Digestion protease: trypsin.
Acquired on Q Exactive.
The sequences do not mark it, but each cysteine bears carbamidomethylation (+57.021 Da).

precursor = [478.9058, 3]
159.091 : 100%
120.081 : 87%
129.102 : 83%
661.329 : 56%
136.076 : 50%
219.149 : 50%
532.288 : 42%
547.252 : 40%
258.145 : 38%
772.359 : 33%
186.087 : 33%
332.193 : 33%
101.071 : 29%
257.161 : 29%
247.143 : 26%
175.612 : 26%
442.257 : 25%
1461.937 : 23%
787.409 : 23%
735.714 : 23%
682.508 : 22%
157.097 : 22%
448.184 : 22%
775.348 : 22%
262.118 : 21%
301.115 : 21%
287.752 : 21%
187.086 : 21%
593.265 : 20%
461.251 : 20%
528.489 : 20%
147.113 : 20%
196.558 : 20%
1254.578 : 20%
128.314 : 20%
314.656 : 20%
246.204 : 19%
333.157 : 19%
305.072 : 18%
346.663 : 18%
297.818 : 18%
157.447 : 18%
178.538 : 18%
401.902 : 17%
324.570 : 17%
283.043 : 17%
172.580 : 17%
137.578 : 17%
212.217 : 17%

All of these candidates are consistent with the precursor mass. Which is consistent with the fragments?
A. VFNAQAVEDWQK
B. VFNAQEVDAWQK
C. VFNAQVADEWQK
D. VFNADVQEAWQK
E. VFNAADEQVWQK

D, namely VFNADVQEAWQK.

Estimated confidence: confident
Peak labels: 147.113 -> y(1)+ +K; 461.251 -> y(3)+ +WQ; 532.288 -> y(4)+ +A; 661.329 -> y(5)+ +E; 247.143 -> b(2)+ +VF; 547.252 -> b(5)+ +NAD; 129.102 -> y(1)-H2O+; 257.161 -> y(2)-H2O+; 258.145 -> y(2)-NH3+; 772.359 -> y(6)-NH3+; 219.149 -> a(2)+; 301.115 -> internal NAD; 333.157 -> internal FNA; 448.184 -> internal FNAD; 101.071 -> imm(Q); 120.081 -> imm(F); 159.091 -> imm(W)